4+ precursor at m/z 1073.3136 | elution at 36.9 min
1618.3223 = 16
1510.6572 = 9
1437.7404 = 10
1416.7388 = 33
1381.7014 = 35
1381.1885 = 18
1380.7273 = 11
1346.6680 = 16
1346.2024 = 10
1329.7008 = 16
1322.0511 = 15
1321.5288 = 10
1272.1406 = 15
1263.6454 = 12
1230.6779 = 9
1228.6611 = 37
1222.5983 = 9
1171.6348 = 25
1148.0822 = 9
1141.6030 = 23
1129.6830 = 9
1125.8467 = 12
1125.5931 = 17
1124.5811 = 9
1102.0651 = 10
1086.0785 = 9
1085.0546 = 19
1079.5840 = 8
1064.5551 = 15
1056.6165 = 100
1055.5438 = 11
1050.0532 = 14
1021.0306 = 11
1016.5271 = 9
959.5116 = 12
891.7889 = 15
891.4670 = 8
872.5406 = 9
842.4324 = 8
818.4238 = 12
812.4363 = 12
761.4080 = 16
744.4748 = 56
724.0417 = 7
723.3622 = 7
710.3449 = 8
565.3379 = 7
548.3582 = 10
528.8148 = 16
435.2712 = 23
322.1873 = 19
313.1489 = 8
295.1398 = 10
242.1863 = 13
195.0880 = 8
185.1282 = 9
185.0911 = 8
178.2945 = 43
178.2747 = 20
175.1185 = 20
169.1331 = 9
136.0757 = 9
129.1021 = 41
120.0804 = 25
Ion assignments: 175.1185 y1; 322.1873 y2; 435.2712 y3; 548.3582 y4; 744.4748 y6; 872.5406 y7; 1056.6165 y9; 528.8148 y9++; 1171.6348 y10; 1228.6611 y11; 1329.7008 y12; 1416.7388 y13; 242.1863 b2; 1129.6830 b10; 565.3379 b10++; 1085.0546 b20++; 1141.6030 b21++; 761.4080 b21+++; 1272.1406 b23++; 1381.1885 b25++; 1437.7404 b26++; 959.5116 b18-NH3++; 1263.6454 b23-NH3++; 185.0911 internal PS; 185.1282 internal LA; 295.1398 internal PSQ-H2O; 313.1489 internal PSQ; 120.0804 immonium F; 136.0757 immonium Y; 1381.7014 b25++ 13C
Best candidate: LKPEGLHQLLAGFEDKSAYALC(cam)TFALSTGDPSQPVLLFR
Est. probability: 90%
PTMs: carbamidomethylation on C22
Explained intensity: 59%
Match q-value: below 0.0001
Residues whose order the peaks leave open: L1-K2, P3-L10, A11-A20, C22-T23, F24-A25, P31-S32, P34-V35

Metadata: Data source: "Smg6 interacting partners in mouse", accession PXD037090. The biological source of the sample is Mus musculus. Conditions of this sample: material: chromatoid body from testis; genotype: Smg6 germ-cell conditional knockout (Ngn3-Cre); extract: DDX4 immunoprecipitation (chromatoid body isolation). The peptides come from proteins digested with trypsin. The instrument in this experiment was LTQ Orbitrap Elite; ions were fragmented by HCD.